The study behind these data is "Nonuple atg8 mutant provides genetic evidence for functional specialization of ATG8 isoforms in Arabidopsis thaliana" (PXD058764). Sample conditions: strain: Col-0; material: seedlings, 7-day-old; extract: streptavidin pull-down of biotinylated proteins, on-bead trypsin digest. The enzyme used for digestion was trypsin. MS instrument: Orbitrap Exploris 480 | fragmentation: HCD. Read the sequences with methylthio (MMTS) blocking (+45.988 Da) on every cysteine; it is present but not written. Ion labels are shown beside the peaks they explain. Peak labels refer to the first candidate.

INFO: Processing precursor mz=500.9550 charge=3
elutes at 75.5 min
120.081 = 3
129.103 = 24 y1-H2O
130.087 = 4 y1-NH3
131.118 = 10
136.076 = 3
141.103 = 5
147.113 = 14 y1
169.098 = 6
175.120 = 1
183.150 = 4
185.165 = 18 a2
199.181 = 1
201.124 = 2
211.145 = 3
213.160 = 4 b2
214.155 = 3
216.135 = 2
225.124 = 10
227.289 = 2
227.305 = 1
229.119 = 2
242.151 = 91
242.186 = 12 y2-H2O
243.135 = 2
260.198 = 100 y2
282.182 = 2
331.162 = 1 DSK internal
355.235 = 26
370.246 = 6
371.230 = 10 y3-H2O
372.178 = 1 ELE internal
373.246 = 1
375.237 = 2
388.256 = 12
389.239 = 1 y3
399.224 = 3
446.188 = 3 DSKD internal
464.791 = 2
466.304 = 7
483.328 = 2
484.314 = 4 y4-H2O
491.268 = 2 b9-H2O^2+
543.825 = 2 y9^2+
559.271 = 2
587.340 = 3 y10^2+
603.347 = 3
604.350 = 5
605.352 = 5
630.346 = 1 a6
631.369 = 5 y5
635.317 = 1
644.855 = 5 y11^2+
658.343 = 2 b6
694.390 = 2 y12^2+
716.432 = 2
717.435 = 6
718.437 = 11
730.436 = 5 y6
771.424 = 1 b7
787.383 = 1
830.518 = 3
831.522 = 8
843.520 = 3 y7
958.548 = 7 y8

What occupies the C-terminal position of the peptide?
K (lysine).

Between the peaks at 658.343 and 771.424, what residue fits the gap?
A gap of 113.081 fits leucine or isoleucine (L/I), residue mass 113.084.

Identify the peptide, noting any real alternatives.
  LVDSKDIVELELK - 0.99

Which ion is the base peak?
The peak at m/z 260.198 is the ion y2, which here means the last 2 residues (LK), charge 1+.

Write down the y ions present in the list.
y1, y2, y3, y5, y6, y7, y8, y9, y10, y11 and y12.

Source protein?
Biotin carboxyl carrier protein of acetyl-CoA carboxylase 2, chloroplastic (BCCP2, Q9LLC1), residues 99 to 111 (not unique: other genes encoding it, 1).

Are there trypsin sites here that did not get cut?
1, located after K5.